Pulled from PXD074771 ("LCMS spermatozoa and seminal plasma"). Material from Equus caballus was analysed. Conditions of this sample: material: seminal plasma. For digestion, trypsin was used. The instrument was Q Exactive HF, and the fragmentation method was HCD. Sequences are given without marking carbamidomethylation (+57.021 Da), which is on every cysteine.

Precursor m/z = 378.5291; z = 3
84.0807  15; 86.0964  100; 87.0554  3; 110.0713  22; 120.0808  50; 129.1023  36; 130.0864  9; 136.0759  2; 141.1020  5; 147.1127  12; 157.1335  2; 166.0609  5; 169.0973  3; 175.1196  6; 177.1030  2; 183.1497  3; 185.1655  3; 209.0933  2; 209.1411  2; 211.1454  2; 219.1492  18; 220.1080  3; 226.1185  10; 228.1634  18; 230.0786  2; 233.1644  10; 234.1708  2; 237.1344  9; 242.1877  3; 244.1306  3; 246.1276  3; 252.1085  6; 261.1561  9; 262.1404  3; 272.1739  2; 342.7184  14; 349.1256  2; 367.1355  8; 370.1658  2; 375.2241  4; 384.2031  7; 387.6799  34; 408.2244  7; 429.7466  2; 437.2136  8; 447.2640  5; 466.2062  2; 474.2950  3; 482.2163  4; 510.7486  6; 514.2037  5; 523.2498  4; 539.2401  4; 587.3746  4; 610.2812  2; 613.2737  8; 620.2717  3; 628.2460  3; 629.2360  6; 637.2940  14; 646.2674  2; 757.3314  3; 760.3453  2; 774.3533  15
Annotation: immonium L/I at 86.10 | immonium F at 120.08 | y1-H2O at 129.10 | y6++ at 387.68 | immonium H at 110.07 | y6 at 774.35 | immonium K-NH3 at 84.08 | y5 at 637.29 | y1 at 147.11 | a2 at 233.16 | y1-NH3 at 130.09 | internal-VH at 237.13 | b2 at 261.16 | b7++ at 437.21 | internal-HND at 367.14 | internal-FVH at 384.20 | y3 at 408.22 | internal-HN at 252.11 | y8++ at 510.75 | internal-HNDF at 514.20 | y4 at 523.25 | y6-NH3 at 757.33 | immonium N at 87.06 | y2-NH3 at 244.13 | y5-NH3 at 620.27 | internal-ND at 230.08 | internal-VHND at 466.21 | internal-VH-CO at 209.14
Putative peptide: LFVHNDFNK
Estimated confidence: very high
Could also be: none
Modified residues: none
Chemical formula: C53H76N14O14
Precursor error: -0.9 ppm
Share of listed intensity explained: 71%
Cleavages seen: 8 of 8
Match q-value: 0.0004
From protein: tryptase (LOC100067932, F6UD89)
Protein's organism: Equus caballus
Observed mass: 1132.565 Da
Stretches of unproven order: none